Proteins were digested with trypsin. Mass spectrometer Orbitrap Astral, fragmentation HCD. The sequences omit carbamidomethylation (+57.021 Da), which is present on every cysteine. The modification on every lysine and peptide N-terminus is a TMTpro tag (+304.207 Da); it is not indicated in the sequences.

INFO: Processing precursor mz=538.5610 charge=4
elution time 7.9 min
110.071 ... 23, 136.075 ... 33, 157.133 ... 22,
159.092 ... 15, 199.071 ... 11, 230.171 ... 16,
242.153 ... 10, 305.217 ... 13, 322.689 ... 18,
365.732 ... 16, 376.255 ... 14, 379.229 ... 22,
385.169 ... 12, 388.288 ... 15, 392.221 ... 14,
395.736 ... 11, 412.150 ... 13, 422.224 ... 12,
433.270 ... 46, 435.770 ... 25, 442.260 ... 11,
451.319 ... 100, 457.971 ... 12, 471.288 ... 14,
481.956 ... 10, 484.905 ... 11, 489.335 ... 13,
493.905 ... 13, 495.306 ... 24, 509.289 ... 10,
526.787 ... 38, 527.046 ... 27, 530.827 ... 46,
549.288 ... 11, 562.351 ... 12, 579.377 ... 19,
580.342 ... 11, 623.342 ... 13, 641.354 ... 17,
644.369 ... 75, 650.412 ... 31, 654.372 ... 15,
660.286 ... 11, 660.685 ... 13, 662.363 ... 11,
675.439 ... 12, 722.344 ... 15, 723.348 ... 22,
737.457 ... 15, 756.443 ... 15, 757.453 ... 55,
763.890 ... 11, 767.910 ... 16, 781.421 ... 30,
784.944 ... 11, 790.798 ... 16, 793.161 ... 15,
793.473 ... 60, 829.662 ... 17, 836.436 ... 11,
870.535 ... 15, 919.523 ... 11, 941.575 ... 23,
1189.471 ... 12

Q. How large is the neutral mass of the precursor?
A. 2150.215 Da, obtained as 4 × (m/z − 1.00728).

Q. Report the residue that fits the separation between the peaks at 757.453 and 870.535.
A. The residue matching the gap of 113.082 is leucine or isoleucine (L/I), residue mass 113.084.

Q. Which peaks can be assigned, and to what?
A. 376.255 [b1], 433.270 [b2], 451.319 [y1], 549.288 [y8++], 562.351 [y2-NH3], 579.377 [y2], 641.354 [y10++], 644.369 [b4], 650.412 [y3], 737.457 [y4], 757.453 [b5], 870.535 [b6], 941.575 [b7]

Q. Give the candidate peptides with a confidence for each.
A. AGPNLIAIGSSESAQK
Confidence in the match: very high, 99%

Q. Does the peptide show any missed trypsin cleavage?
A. There are none.

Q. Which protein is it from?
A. N(G),N(G)-dimethylarginine dimethylaminohydrolase 1 (DDAH1, O94760), residues 181 to 196.

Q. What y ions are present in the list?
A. y1, y2, y3, y4, y8 and y10.